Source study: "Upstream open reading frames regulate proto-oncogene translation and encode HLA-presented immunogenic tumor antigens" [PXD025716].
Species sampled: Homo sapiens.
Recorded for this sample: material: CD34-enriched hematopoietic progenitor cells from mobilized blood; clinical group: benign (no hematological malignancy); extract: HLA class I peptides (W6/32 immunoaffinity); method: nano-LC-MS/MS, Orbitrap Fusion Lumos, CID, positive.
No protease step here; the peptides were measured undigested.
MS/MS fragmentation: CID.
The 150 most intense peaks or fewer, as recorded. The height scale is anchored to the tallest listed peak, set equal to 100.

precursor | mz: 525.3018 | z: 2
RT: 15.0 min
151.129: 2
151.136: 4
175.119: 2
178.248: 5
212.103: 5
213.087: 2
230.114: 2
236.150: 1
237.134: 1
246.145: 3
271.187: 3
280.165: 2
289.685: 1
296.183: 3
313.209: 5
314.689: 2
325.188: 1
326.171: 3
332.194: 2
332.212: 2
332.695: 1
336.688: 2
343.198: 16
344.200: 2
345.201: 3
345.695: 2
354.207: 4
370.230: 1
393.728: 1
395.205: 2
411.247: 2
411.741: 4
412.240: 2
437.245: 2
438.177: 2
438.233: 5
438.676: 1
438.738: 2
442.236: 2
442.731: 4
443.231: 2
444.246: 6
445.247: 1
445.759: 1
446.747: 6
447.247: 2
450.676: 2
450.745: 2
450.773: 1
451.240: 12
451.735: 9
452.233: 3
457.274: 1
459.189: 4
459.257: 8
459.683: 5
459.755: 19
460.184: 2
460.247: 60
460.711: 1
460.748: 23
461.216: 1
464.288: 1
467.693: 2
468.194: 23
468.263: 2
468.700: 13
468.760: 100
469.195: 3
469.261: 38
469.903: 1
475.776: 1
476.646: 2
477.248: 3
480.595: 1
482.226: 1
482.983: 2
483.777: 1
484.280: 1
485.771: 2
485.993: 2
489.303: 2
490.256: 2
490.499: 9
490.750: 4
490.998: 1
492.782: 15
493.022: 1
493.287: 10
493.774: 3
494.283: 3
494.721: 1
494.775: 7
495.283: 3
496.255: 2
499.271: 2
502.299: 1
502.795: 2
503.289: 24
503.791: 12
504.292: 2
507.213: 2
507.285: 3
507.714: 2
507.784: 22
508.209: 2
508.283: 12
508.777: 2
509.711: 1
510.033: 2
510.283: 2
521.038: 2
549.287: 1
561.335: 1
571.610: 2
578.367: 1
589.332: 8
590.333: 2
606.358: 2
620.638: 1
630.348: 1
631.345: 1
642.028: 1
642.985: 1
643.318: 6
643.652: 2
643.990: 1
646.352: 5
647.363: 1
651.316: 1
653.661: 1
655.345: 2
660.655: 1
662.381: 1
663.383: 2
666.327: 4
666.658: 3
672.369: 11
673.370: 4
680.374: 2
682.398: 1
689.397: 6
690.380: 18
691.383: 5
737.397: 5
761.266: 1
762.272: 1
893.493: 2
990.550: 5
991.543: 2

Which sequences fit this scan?
RRGHVTPNL (confidence 0.99)

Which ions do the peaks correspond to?
246.145 = y2, 296.183 = b2-NH3, 313.209 = b2, 325.188 = y3-H2O, 326.171 = y3-NH3, 343.198 = y3, 344.200 = y3 iso1, 345.201 = b6-H2O 2+, 345.695 = b6-NH3 2+, 354.207 = b6 2+, 370.230 = b3, 393.728 = b7-H2O 2+, 395.205 = int. GHVT, 444.246 = y4, 445.247 = y4 iso1, 450.745 = b8-H2O 2+, 451.240 = b8-NH3 2+, 459.755 = b8 2+, 507.285 = b4, 578.367 = a5, 589.332 = b5-NH3, 590.333 = b5-NH3 iso1, 606.358 = b5, 680.374 = y6, 689.397 = b6-H2O, 690.380 = b6-NH3, 691.383 = b6-NH3 iso1, 737.397 = y7, 893.493 = y8

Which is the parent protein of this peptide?
Protein Aster-A (GRAMD1A, Q96CP6), residues 272 to 280.

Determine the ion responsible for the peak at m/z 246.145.
What appears at m/z 246.145 is y2, namely the last 2 residues (NL), charge 1+.

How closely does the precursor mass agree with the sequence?
A theoretical m/z of 525.3018 puts the error at 0.0 ppm.

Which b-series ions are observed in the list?
b2, b3, b4, b5, b6 and b8.